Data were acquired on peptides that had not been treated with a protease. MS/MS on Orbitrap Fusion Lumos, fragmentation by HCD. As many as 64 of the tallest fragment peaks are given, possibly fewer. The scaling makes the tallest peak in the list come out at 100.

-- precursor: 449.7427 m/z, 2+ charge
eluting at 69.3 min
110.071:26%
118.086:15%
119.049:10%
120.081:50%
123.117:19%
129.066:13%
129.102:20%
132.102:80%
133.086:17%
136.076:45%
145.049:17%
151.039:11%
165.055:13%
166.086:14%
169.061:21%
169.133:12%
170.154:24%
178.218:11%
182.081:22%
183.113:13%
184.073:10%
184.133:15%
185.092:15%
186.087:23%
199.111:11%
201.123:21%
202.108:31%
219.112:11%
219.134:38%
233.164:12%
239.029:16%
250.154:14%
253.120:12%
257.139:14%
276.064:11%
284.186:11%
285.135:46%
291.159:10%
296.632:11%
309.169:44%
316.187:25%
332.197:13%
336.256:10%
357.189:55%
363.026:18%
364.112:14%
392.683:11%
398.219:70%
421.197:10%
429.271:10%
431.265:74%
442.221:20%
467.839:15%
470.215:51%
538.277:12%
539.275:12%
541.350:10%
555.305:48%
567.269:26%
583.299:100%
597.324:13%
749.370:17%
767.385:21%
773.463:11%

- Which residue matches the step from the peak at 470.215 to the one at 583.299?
  The gap equals 113.084 and corresponds to leucine or isoleucine (L/I), which has a residue mass of 113.084.

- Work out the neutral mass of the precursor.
  (m/z − 1.00728) × 2 = 897.471 Da.

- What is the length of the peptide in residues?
  8 residues.

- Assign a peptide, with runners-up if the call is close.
  GQFHIPSI (0.99)

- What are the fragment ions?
  110.071 is immonium H | 120.081 is immonium F | 132.102 is y1 | 169.061 is b2-NH3 | 186.087 is b2 | 201.123 is y2-H2O | 219.134 is y2 | 316.187 is y3 | 398.219 is int(FHI) | 429.271 is y4 | 442.221 is a4 | 470.215 is b4 | 555.305 is a5 | 583.299 is b5 | 749.370 is b7-H2O | 767.385 is b7

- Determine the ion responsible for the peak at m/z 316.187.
  Identity of m/z 316.187: y3 - the last 3 residues (PSI), charge 1+.